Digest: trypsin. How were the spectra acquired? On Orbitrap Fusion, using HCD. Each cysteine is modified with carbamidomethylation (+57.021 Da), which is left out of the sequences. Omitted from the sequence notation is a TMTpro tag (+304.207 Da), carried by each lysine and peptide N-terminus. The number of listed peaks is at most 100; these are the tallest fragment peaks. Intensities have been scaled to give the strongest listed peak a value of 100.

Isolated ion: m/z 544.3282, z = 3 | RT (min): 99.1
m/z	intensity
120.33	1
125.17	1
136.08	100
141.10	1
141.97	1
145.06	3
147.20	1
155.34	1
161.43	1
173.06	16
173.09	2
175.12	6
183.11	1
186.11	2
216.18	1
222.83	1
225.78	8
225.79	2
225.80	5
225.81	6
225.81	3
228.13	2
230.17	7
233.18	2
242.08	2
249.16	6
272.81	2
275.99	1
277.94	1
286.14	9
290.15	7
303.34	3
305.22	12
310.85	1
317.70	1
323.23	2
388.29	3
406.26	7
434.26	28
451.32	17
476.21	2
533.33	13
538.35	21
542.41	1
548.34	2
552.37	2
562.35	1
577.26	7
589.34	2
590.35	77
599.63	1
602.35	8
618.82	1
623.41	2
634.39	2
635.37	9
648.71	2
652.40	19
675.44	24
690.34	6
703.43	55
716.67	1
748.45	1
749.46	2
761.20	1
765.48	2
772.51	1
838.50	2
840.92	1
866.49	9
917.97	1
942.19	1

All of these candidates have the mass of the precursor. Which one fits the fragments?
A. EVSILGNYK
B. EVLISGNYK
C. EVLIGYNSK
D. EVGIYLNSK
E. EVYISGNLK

Final answer: D, EVGIYLNSK. Matched fragment ions of the b and y series: 3 for A, 3 for B, 5 for C, 9 for D and 3 for E.

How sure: almost certain, 99%
Labelled peaks: {"y1": 451.32, "y2": 538.35, "y3": 652.40, "y4": 765.48, "b1": 434.26, "b2": 533.33, "b3": 590.35, "b4": 703.43, "b5": 866.49, "y3-H2O": 634.39, "y3-NH3": 635.37, "y3-H2O++": 317.70, "y4-NH3": 748.45, "a1": 406.26, "a3": 562.35, "a4": 675.44, "a5": 838.50, "LN internal": 228.13, "immonium Y": 136.08, "cleaved tag": 305.22}